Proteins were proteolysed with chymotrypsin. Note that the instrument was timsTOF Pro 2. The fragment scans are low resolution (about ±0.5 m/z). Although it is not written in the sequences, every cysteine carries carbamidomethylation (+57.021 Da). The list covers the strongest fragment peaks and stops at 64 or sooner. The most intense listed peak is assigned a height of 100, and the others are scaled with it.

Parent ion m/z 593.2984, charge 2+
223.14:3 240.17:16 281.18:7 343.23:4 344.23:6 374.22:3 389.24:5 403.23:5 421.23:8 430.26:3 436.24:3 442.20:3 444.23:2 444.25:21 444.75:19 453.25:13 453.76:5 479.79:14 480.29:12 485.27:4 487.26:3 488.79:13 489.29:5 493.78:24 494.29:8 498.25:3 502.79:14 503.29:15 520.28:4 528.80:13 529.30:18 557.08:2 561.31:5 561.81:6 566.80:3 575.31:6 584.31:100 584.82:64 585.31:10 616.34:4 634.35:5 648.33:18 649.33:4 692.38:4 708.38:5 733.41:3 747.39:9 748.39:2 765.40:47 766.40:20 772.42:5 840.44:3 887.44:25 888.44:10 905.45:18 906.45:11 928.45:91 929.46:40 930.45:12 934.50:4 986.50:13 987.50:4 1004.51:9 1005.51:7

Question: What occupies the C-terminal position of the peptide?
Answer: Tyrosine (Y).

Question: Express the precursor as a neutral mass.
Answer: First m/z − 1.00728, then × 2: 1184.582 Da.

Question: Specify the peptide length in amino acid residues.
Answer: 10 amino acid residues.

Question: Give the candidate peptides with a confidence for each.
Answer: EKYGRVGDVY (confidence 99%)

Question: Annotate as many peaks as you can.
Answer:
- b2-H2O, 240.17
- y2, 281.18
- b3-H2O, 403.23
- b3, 421.23
- y4, 453.25
- b9 2+, 502.79
- y9 2+, 528.80
- parent-H2O 2+, 584.31
- b5-H2O, 616.34
- b5, 634.35
- y6, 708.38
- b6, 733.41
- y7-H2O, 747.39
- y7, 765.40
- y7 13C, 766.40
- b7-H2O, 772.42
- b8-H2O, 887.44
- b8, 905.45
- b8 13C, 906.45
- y8, 928.45
- y8 13C, 929.46
- b9-H2O, 986.50
- b9, 1004.51
- b9 13C, 1005.51